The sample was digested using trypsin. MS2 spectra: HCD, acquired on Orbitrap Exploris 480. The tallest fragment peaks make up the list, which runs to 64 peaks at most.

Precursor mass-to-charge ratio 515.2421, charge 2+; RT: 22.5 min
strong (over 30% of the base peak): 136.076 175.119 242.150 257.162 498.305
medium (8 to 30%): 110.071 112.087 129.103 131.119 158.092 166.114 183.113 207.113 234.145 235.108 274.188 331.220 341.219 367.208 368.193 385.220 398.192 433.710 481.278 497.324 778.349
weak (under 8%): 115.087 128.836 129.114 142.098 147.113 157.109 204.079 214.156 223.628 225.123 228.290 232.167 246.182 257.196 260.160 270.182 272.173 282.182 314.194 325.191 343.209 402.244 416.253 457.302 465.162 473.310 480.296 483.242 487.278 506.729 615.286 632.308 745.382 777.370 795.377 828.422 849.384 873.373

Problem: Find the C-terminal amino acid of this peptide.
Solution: R (arginine).

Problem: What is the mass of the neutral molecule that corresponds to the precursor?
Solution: 1028.470 Da. Working: subtract the proton mass 1.00728 from the m/z, then multiply by 2.

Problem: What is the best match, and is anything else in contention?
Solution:
1) YAYGEDRR	98%

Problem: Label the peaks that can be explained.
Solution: Imm-R-NH3 (112.087); Imm-R (129.114); Imm-Y (136.076); y1-H2O (157.109); y1-NH3 (158.092); y1 (175.119); a2 (207.113); b2 (235.108); y2-NH3 (314.194); y2 (331.220); y6++ (398.192); y7++ (433.710); int YGED (465.162); prec-NH3++ (506.729); y5-NH3 (615.286); y5 (632.308); y6-H2O (777.370); y6-NH3 (778.349); y6 (795.377); y7-NH3 (849.384)

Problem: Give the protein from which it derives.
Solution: Bmp-2 (Q1G0N2), residues 138 to 145 (shared; other genes: 4).